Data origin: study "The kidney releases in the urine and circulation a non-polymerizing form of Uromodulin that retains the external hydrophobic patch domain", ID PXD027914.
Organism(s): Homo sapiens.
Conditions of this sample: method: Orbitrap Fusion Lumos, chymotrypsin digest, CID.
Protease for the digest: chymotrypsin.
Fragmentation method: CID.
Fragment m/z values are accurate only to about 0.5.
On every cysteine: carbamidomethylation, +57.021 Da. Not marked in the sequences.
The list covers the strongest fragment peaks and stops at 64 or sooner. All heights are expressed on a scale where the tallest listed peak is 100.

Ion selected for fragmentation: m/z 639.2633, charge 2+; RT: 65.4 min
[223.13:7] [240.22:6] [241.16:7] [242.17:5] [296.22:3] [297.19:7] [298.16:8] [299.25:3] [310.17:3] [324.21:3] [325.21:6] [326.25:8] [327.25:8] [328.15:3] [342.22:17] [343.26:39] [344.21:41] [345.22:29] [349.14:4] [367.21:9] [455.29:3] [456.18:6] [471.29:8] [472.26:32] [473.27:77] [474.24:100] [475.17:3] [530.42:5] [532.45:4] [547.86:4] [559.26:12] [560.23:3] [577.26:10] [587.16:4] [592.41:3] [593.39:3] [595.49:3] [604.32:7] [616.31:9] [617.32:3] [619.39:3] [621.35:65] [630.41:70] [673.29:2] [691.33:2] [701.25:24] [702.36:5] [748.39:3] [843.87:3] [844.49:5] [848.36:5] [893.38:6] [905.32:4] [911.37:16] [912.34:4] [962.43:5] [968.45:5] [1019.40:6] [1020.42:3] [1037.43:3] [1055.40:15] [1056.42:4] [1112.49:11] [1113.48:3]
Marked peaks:
223.13 → y(2)
241.16 → b(4)-H2O
298.16 → b(5)-H2O
310.17 → y(3)
349.14 → y(4)-H2O
367.21 → y(4)
559.26 → b(8)-H2O
560.23 → b(8)-H2O 13C
577.26 → b(8)
587.16 → y(6)
616.31 → b(9)-H2O
617.32 → b(9)-H2O 13C
630.41 → precursor-H2O++
673.29 → b(10)-H2O
691.33 → b(10)
701.25 → y(8)
702.36 → y(8) 13C
748.39 → b(11)
848.36 → y(9)
893.38 → b(12)-H2O
905.32 → y(10)
911.37 → b(12)
912.34 → b(12) 13C
962.43 → y(11)
968.45 → b(13)
1019.40 → y(12)
1020.42 → y(12) 13C
1037.43 → b(14)-H2O
1055.40 → b(14)
1056.42 → b(14) 13C
1112.49 → b(15)
1113.48 → b(15) 13C
ID: GGGSGGGFGGGYGSGF [99%]
Modifications: none | Theoretical neutral mass: 1276.5109 Da | Explained intensity: 35% | Source protein: Keratin, type I cytoskeletal 9 (KRT9, P35527) | Location: 116-131 | Species: Homo sapiens